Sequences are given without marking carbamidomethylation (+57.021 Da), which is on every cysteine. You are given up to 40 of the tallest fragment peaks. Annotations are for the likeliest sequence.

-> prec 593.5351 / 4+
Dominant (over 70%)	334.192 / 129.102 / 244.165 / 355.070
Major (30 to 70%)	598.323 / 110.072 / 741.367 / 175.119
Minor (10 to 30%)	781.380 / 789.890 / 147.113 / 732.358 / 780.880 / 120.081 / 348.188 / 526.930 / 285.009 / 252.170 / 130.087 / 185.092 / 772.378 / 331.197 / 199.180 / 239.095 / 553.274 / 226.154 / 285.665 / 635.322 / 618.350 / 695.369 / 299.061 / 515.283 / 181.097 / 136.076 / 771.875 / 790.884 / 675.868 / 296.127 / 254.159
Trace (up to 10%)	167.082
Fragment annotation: y1 +K = 147.113, y2 +P = 244.165, y3 +S = 331.197, y12++ = 635.322, y14++ +PD = 741.367, y15++ +P = 789.890, y15+++ = 526.930, b5 = 515.283, y1-H2O = 129.102, y1-NH3 = 130.087, y2-H2O = 226.154, y14-H2O++ = 732.358, y15-H2O++ = 780.880, y15-NH3++ = 781.380, b6-H3PO4 = 598.323, b7-H3PO4 = 695.369, b7-H3PO4++ = 348.188, int(SP-H2O) = 167.082, int(SP) = 185.092, imm H = 110.072
Sequence: TKADVT[Phospho]PPPDGSTTHNLEVSPK
Estimated probability: 85%
PTMs: phosphorylation on T6 | Elemental formula: C98H160N27O39P | Monoisotopic mass: 2370.1104 Da | Bonds covered: 7 of 21 | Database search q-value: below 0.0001 | Species: Homo sapiens

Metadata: The analysed material came from Homo sapiens. Conditions of this sample: health: multiple myeloma; strain: AMO-1; extract: phosphopeptide enrichment (Fe3+-IMAC). The digesting enzyme was trypsin. Instrument used: Q Exactive Plus. Fragmentation used: HCD.